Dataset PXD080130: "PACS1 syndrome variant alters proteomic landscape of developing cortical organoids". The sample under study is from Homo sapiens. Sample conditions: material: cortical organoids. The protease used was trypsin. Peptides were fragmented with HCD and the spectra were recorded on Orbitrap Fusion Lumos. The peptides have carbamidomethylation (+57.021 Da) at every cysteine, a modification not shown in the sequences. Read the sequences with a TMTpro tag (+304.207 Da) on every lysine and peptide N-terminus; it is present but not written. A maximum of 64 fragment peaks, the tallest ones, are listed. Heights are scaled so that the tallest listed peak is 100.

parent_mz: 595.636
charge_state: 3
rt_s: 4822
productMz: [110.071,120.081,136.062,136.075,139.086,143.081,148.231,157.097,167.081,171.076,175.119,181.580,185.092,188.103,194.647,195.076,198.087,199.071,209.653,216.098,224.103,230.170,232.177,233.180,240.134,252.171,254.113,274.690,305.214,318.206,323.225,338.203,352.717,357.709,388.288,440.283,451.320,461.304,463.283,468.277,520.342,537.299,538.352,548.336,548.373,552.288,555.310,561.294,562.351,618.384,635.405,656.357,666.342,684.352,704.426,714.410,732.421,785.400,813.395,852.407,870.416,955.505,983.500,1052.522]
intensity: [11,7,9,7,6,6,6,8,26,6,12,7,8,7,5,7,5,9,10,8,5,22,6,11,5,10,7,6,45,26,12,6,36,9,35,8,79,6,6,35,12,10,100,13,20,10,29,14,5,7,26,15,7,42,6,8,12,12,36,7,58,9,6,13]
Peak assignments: 136.08 = immonium Y, 157.10 = int PS-CO, 167.08 = int PS-H2O, 185.09 = int PS, 305.21 = cleaved tag, 318.21 = y3²⁺, 352.72 = y4-H3PO4²⁺, 440.28 = a1, 451.32 = y1, 468.28 = b1, 520.34 = y2-H2O, 537.30 = b2-H2O, 538.35 = y2, 555.31 = b2, 618.38 = y3-NH3, 635.41 = y3, 656.36 = a3, 666.34 = b3-H2O, 684.35 = b3, 704.43 = y4-H3PO4, 785.40 = a4, 813.40 = b4, 852.41 = b5-H2O, 870.42 = b5, 955.51 = a6, 983.50 = b6, 1052.52 = b7-H3PO4
Candidate sequences:
1. YSEEGLS(ph)PSK, probability 99%
Modifications: phosphorylation on S7
Molecular formula: C63[13C]14H124N13[15N]4O28P
Theoretical neutral mass: 1783.8890 Da
Intensity explained: 66%
Bond coverage: 9 of 9
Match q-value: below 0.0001
Neutral mass: 1783.886 Da